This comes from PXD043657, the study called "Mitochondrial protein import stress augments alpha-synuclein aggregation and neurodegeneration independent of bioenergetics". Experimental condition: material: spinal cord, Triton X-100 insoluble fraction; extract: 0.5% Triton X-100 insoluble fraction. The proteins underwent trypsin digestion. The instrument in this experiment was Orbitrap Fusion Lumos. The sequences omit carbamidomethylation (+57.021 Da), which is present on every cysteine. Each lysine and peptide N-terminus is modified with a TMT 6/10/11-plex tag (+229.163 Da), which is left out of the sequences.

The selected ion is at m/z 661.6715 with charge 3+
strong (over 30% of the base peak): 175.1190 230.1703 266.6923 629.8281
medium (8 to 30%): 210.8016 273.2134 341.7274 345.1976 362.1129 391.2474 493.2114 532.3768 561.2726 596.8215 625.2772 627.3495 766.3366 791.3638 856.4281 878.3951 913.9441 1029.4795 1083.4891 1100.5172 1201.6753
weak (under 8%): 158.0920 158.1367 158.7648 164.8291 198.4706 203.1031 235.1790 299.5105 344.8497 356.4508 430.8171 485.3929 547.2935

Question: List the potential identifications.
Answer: DTTEDSITEDDKR, 0.99

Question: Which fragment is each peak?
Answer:
175.1190,y1
532.3768,y2
266.6923,y2++
596.8215,y8++
345.1976,b1
547.2935,b3
791.3638,b5
878.3951,b6
158.0920,y1-NH3
230.1703,whole tag

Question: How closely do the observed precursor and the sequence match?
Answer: Error +4.1 ppm vs. calculated m/z 661.6688.

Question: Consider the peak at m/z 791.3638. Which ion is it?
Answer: At m/z 791.3638 the ion is b5, which denotes the first 5 residues (DTTED), charge 1+.

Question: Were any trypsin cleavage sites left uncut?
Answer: After K12; 1 in total.

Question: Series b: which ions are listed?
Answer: b1, b3, b5 and b6.